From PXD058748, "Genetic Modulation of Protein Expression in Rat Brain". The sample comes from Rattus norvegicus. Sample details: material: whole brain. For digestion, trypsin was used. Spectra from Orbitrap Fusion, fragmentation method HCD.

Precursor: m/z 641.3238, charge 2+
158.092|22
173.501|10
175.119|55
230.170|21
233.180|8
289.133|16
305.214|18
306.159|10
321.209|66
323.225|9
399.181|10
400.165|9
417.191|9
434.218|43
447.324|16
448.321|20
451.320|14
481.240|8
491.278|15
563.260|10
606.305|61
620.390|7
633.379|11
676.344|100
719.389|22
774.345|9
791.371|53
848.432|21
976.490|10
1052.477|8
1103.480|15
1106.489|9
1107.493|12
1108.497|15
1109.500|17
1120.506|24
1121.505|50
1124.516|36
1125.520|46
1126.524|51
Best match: (tmtpro)-ADDIEQMR
Certainty: secure, 99%
Alternatives: none close
Modifications: a TMTpro tag on the N-terminus
Monoisotopic mass: 1280.6355 Da
Precursor mass error: -1.9 ppm
Explained intensity: 49%
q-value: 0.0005
Measured neutral mass: 1280.633 Da
Order not fixed by the main ion series: A1-D2
Labelled peaks: 158.092 (y1-NH3), 175.119 (y1), 289.133 (y2-NH3), 305.214 (cleaved tag), 306.159 (y2), 417.191 (y3-NH3), 434.218 (y3), 491.278 (b2), 563.260 (y4), 606.305 (b3), 676.344 (y5), 719.389 (b4), 774.345 (y6-NH3), 791.371 (y6), 848.432 (b5), 976.490 (b6)